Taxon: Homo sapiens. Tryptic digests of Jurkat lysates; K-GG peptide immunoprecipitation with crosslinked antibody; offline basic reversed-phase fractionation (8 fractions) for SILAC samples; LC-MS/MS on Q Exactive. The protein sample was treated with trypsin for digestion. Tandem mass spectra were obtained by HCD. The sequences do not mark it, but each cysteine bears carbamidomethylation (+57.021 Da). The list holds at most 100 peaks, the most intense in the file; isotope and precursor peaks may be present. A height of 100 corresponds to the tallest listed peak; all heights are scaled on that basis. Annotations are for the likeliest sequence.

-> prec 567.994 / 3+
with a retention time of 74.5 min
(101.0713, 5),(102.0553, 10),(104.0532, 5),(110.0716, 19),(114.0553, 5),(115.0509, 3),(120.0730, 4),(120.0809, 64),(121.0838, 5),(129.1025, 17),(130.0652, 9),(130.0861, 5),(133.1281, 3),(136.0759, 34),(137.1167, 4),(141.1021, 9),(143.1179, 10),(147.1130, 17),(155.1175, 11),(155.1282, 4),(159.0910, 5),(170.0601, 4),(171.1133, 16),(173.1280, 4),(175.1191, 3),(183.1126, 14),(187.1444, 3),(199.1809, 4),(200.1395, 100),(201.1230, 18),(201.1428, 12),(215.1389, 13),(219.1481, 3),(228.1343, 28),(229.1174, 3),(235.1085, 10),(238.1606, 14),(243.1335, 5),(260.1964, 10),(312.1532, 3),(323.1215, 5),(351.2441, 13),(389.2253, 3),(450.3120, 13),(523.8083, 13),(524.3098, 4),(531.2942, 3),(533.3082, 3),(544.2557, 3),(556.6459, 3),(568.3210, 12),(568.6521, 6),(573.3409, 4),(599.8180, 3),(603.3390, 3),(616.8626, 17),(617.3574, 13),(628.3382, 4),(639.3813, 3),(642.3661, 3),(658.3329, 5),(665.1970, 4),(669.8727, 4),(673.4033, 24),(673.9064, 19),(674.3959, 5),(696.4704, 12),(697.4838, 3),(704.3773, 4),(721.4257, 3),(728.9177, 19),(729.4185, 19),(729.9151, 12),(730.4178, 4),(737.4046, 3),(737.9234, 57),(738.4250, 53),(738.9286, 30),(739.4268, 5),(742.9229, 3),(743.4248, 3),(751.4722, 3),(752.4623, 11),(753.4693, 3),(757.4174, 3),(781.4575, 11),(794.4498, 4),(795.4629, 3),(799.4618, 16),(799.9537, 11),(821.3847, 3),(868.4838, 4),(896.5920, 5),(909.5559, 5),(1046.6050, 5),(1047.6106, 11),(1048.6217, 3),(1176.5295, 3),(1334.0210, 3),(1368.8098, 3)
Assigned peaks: a(2) = 200.14, imm(F) = 120.08, y(12)(2+) = 737.92, y(12)(2+) iso1 = 738.43, y(12)(2+) iso2 = 738.93, b(2) = 228.13, y(11)(2+) = 673.40, y(11)(2+) iso1 = 673.91, y(12)-17(2+) = 729.42, y(12)-18(2+) = 728.92, imm(H) = 110.07, internal IS = 201.12, y(1)-18 = 129.10, y(10)(2+) = 616.86, y(1) = 147.11, internal IS-18 = 183.11, internal IE-28 = 215.14, y(8)(2+) = 523.81, a(2) iso1 = 201.14, y(12)-17(2+) iso1 = 729.92, y(6) = 781.46, imm(E) = 102.06, y(2) = 260.20, y(12)(2+) iso3 = 739.43, y(8) = 1046.61, internal IE = 243.13, imm(F) iso1 = 121.08, y(1)-17 = 130.09, y(7) = 909.56, internal IS-28 = 173.13, y(9)(2+) = 573.34, y(8)(2+) iso1 = 524.31, y(12)-17(2+) iso2 = 730.42, b(10)-17(2+) = 599.82, y(3)(2+) = 187.14
Possible identities:
* NIEISVHKFFNLLK, probability 99%
Modifications: none | Organism: Homo sapiens